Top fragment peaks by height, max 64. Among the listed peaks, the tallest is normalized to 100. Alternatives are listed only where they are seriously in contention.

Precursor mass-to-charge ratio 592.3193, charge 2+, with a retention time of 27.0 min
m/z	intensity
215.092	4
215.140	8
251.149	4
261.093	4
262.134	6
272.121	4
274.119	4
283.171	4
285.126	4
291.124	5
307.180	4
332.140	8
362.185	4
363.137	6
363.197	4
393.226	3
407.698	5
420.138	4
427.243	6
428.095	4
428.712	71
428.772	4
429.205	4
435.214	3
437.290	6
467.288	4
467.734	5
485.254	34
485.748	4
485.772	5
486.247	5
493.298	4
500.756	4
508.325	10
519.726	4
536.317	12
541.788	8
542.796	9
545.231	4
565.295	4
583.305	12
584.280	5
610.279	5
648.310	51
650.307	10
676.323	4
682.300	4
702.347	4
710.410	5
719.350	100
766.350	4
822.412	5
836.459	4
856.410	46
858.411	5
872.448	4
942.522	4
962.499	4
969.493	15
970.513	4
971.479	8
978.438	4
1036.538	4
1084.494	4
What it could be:
1. TLLHAAEVC[Propionamide]R (0.99)
Precursor error: +5.2 ppm; Intensity explained: 63%; Bonds covered: 5 of 9; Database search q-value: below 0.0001; Source protein: F-box only protein 41 (FBXO41, Q8TF61); Position in protein: 568-577
Annotation: 719.35 [y6], 428.71 [y7++], 648.31 [y5], 856.41 [y7], 485.25 [y8++], 969.49 [y8], 536.32 [b5], 583.31 [prec-H2O++], 508.33 [a5], 541.79 [y9++], 332.14 [y2-NH3], 215.14 [b2], 251.15 [int. LH], 393.23 [int. LHAA]

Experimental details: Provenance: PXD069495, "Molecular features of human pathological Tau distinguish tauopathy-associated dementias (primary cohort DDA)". The sample was prepared from Homo sapiens. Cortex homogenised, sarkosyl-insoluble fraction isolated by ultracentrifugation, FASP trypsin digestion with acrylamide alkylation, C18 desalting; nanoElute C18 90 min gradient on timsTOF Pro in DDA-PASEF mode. Recorded for this sample: material: cerebral cortex; clinical group: chronic traumatic encephalopathy; extract: sarkosyl-insoluble fraction. The digestion used trypsin. Instrument | timsTOF Pro.